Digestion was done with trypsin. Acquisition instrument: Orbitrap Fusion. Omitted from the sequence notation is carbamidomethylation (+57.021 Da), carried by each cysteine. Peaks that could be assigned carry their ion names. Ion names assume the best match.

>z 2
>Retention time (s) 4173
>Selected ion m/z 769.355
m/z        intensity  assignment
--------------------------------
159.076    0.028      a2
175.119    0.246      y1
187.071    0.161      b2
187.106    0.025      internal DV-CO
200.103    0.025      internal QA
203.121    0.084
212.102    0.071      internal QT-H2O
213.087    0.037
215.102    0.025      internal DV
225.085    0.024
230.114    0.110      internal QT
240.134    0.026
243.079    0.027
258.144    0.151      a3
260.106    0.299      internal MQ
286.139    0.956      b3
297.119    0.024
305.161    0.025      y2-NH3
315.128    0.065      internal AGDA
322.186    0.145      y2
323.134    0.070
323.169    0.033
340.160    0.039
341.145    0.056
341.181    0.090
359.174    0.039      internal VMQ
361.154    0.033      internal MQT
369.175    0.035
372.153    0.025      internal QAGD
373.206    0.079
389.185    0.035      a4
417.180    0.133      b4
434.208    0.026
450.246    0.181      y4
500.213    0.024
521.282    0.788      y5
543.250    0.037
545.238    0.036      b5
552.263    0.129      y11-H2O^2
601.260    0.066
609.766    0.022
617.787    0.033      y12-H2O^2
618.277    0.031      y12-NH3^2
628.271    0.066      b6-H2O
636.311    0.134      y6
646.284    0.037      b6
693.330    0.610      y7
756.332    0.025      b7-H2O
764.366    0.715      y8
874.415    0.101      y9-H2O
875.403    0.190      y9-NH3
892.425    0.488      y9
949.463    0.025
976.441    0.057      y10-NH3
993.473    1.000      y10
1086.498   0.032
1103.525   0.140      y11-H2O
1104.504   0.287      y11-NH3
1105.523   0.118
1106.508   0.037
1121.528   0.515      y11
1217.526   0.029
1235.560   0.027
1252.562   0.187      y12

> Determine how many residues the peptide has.
15 residues in total.

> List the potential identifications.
{"ADVMQTQAGDAGAFR": "confident"}

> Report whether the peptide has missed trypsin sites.
None present.

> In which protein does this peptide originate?
Carboxynorspermidine/carboxyspermidine decarboxylase (nspC, Q5LVU5, Ruegeria pomeroyi), residues 2 to 16.

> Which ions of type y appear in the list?
y1, y2, y4, y5, y6, y7, y8, y9, y10, y11 and y12.